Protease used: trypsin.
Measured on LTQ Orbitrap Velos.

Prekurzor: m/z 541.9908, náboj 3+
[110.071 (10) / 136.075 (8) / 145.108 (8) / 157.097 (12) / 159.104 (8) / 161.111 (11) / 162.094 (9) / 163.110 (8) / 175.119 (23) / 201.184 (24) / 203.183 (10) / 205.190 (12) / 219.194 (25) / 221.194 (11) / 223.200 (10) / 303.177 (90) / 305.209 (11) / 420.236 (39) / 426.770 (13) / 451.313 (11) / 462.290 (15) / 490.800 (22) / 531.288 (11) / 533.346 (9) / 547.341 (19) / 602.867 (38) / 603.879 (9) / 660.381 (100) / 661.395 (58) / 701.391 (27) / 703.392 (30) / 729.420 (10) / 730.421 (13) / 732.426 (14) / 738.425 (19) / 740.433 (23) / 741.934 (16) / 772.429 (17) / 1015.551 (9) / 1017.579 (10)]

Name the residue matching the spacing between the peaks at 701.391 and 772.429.
A difference of 71.038 is observed; it matches alanine (A), residue mass 71.037.

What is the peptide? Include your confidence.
{"[iTRAQ8plex]-DK[iTRAQ8plex]AGILDAGR": 0.99}

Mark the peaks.
y1 175.119
y3 303.177
intact tag 305.209
b1 420.236
b2++ 426.770
b3++ 462.290
b4++ 490.800
y5 531.288
b5++ 547.341
y9++ 602.867
b6++ 603.879
b7++ 661.395
y7 701.391
y8 772.429

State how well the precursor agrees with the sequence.
Theory gives m/z 541.9928; the error is then -3.7 ppm.

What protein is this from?
Uncharacterized protein (PTTT1_LOCUS48312, A0A8J9SEJ9), residues 162 to 171.

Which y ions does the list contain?
y1, y3, y5, y7, y8 and y9.